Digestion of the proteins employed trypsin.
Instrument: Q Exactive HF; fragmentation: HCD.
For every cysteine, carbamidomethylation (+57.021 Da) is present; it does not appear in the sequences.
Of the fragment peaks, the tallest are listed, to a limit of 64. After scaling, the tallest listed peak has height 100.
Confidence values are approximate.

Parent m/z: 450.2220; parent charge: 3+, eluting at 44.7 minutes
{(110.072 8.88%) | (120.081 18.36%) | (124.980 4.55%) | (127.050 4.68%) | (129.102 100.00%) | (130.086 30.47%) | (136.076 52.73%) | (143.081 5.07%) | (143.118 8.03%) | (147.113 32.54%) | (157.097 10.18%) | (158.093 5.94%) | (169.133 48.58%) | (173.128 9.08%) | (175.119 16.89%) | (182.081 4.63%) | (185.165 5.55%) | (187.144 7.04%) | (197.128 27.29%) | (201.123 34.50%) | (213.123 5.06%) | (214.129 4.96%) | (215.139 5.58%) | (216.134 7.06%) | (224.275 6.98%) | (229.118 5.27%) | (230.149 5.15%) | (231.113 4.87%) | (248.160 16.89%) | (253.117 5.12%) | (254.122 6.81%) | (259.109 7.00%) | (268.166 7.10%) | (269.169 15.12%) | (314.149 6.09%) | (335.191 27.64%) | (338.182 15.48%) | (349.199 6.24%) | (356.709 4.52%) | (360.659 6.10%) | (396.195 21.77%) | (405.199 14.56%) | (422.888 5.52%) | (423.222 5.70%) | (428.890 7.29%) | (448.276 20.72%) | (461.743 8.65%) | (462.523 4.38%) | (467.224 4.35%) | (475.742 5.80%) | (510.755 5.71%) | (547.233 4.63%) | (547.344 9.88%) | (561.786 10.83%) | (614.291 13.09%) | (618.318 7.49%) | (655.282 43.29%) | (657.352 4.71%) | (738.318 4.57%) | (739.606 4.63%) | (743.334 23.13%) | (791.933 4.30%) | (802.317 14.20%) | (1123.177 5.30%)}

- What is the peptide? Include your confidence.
  * GRYYDM(+15.99)VLSTK (0.99)

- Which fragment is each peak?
  y1 147.113; y2 248.160; y3 335.191; y4 448.276; y5 547.344; b2 214.129; b5 655.282; b6 802.317; y1-H2O 129.102; y1-NH3 130.086; y2-H2O 230.149; b6-CH4SO 738.318; a3 349.199; precursor-CH4SO^3 428.890; Imm-Y 136.076

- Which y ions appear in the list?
  y1, y2, y3, y4 and y5.

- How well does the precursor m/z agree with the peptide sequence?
  The deviation from the calculated m/z of 450.2237 is -3.8 ppm.